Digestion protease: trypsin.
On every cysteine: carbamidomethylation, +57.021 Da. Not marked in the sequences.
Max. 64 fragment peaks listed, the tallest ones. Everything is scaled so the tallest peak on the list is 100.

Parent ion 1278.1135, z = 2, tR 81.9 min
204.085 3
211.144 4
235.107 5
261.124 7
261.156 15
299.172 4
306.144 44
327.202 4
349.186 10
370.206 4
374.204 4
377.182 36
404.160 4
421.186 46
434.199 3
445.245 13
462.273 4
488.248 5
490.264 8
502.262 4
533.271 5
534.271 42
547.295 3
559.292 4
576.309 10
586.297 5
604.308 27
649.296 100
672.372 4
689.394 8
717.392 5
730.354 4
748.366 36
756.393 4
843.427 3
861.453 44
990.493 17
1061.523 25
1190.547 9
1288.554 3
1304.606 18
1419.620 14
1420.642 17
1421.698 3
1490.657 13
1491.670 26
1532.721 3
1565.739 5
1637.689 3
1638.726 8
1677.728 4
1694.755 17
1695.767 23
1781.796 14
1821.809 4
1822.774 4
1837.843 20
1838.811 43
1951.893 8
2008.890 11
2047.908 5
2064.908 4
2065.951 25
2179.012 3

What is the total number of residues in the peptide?
The peptide is 25 residues long.

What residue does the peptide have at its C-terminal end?
It is lysine (K).

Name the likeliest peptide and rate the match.
1. AAYALGGLGSGFAN[+0.9840]NEAELVDLCNK: 95%

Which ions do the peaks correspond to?
internal AY = 235.107, y2 = 261.156, internal ALGG = 299.172, b3 = 306.144, a4 = 349.186, b4 = 377.182, y3-NH3 = 404.160, y3 = 421.186, a5 = 462.273, b5 = 490.264, y4 = 534.271, b6 = 547.295, a7 = 576.309, b7-H2O = 586.297, b7 = 604.308, y5 = 649.296, a8 = 689.394, b8 = 717.392, y6-H2O = 730.354, y6 = 748.366, b9-H2O = 756.393, b10-H2O = 843.427, b10 = 861.453, y8 = 990.493, y9 = 1061.523, y11 = 1304.606, y12 = 1419.620, y13 = 1490.657, b17 = 1565.739, b18-NH3 = 1677.728, b18 = 1694.755, b18 M+1 = 1695.767, y16 = 1781.796, y17-NH3 = 1821.809, y17 = 1838.811, y18 = 1951.893, y19 = 2008.890, y20-H2O = 2047.908, y20 = 2065.951, y21 = 2179.012

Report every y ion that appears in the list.
y2, y3, y4, y5, y6, y8, y9, y11, y12, y13, y16, y17, y18, y19, y20 and y21.